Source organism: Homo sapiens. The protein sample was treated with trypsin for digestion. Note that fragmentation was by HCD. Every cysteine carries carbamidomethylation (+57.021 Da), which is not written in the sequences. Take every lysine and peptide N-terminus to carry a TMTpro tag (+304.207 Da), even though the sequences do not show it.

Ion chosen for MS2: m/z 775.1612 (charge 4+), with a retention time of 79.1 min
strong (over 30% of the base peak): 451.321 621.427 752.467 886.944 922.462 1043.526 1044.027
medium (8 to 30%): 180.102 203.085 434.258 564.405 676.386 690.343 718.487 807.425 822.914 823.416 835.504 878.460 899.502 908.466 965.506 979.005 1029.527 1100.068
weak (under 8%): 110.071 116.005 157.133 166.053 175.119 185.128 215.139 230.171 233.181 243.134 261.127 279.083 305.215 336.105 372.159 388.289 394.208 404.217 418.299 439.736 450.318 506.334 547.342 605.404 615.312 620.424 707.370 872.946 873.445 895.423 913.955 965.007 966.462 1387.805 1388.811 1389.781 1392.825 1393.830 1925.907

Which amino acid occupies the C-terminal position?
Lysine, i.e. K.

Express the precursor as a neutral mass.
3096.616 Da. Working: subtract the proton mass 1.00728 from the m/z, then multiply by 4.

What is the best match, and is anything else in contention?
{"EIEMASEERPPAQALEIM[+15.9949]MGLK": "98%"}

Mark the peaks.
| m/z | ion |
|---|---|
| 157.133 | int(AL-CO) |
| 185.128 | int(AL) |
| 203.085 | int(MA) |
| 215.139 | int(IE-CO) |
| 243.134 | int(IE) |
| 261.127 | int(IM[+15.9949]) |
| 279.083 | int(M[+15.9949]M) |
| 305.215 | cleaved tag |
| 336.105 | int(M[+15.9949]MG) |
| 394.208 | int(PPAQ) |
| 434.258 | b1 |
| 451.321 | y1 |
| 547.342 | b2 |
| 564.405 | y2 |
| 621.427 | y3 |
| 676.386 | b3 |
| 690.343 | b9^2+ |
| 752.467 | y4 |
| 807.425 | b4 |
| 822.914 | b12^2+ |
| 823.416 | b12^2+ isotope |
| 835.504 | y5-CH4SO |
| 878.460 | b5 |
| 886.944 | b13^2+ |
| 899.502 | y5 |
| 913.955 | b14-NH3^2+ |
| 922.462 | b14^2+ |
| 979.005 | b15^2+ |
| 1043.526 | b16^2+ |
| 1044.027 | b16^2+ isotope |
| 1100.068 | b17^2+ |